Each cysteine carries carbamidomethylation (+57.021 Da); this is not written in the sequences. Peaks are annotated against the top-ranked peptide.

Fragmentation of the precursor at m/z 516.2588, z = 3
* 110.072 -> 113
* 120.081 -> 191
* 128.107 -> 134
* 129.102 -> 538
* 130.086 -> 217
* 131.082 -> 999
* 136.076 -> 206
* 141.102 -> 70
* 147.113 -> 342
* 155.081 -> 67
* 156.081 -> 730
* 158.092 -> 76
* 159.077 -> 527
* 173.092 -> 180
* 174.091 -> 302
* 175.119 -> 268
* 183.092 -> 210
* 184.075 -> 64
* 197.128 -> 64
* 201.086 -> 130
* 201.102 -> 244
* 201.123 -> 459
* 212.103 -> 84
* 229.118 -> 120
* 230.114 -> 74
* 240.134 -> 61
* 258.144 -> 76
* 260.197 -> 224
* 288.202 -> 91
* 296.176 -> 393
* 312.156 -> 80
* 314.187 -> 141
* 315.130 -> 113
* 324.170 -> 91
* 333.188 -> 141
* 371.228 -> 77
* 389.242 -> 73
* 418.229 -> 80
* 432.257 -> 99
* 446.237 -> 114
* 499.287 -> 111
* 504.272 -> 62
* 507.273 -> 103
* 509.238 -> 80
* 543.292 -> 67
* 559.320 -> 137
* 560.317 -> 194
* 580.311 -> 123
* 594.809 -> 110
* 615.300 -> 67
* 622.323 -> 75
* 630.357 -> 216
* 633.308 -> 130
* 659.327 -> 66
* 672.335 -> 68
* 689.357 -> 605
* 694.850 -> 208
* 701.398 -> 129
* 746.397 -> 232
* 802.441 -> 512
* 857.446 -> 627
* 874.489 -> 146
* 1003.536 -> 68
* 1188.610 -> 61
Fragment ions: 147.113 = y1 +K, 260.197 = y2 +L, 389.242 = y3 +E, 504.272 = y4 +D, 633.308 = y5 +E, 746.397 = y6 +I, 874.489 = y7 +K, 1003.536 = y8 +E, 1188.610 = y10 +NA, 594.809 = y10^2+, 659.327 = y11^2+ +E, 694.850 = y12^2+ +A, 159.077 = b2 +SA, 230.114 = b3 +A, 129.102 = y1-18, 130.086 = y1-17, 371.228 = y3-18, 615.300 = y5-18, 212.103 = b3-18, 131.082 = a2, 315.130 = internal AEN
Proposed peptides:
1) SAAENAEKIEDELK (prob. 0.99)
Mods: none | Elemental formula: C64H107N17O27 | Mass error: +1.5 ppm | Intensity explained: 35% | Bonds covered: 11 of 13 | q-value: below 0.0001 | Measured neutral mass: 1545.755 Da

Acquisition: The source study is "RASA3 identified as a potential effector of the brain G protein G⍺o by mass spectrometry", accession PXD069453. The sample under study is from Mus musculus. Sample details: material: whole brain lysate immunoprecipitate; treatment: control IgG IP; extract: gel plug in-gel tryptic digest. Enzyme: trypsin. The data come from Q Exactive Plus.